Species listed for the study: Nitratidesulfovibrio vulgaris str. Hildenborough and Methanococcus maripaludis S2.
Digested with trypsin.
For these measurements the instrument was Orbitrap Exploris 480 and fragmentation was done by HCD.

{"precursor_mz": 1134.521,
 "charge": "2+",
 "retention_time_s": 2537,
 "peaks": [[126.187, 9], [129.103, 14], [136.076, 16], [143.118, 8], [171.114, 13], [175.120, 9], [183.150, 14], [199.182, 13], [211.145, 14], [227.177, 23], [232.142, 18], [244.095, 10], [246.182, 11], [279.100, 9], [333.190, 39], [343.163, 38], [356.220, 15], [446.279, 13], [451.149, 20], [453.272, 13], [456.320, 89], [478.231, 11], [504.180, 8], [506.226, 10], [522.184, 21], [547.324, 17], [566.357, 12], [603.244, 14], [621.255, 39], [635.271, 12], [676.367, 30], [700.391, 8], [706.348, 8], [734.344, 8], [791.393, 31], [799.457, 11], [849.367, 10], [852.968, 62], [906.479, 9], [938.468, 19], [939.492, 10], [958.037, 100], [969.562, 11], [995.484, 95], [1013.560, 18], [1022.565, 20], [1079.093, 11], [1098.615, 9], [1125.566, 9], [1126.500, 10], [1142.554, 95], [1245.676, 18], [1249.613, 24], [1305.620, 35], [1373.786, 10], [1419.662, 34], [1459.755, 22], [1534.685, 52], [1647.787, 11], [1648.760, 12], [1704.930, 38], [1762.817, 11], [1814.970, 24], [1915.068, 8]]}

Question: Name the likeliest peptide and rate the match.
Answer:
- VAGDYDIDNYFGFDETITGR [99%]

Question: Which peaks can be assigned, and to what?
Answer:
175.120  y1
232.142  y2
333.190  y3
446.279  y4
547.324  y5
676.367  y6
791.393  y7
938.468  y8
995.484  y9
1142.554  y10
1305.620  y11
1419.662  y12
1534.685  y13
1647.787  y14
1762.817  y15
171.114  b2
343.163  b4
506.226  b5
621.255  b6
734.344  b7
849.367  b8
603.244  b6-H2O
143.118  a2
478.231  a5
706.348  a7
244.095  int AGD
279.100  int DY
451.149  int GDYD
136.076  imm. Y